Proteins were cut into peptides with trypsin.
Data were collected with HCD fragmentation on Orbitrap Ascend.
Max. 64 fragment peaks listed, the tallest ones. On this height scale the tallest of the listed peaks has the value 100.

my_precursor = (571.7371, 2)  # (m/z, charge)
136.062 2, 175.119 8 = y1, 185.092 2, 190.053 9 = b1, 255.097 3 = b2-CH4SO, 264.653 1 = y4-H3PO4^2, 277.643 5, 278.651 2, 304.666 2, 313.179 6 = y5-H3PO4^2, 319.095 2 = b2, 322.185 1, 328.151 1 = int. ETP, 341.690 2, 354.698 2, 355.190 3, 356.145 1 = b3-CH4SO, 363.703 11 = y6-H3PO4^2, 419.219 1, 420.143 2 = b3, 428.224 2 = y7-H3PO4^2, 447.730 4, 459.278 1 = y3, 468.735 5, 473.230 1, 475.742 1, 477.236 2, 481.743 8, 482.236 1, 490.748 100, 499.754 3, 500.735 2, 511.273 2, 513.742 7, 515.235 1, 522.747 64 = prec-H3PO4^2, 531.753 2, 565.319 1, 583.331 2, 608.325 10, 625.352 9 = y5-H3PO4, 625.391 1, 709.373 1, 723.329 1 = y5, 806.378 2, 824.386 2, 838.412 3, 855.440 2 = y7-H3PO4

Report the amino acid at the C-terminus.
Arginine (R)

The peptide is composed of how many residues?
Number of residues: 8.

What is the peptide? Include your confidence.
[Acetyl]-M[Oxidation]ETPS[Phospho]QRR, 0.99

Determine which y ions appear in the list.
y1, y3 and y5.

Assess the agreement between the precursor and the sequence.
The expected m/z is 571.7366, making the error +0.8 ppm.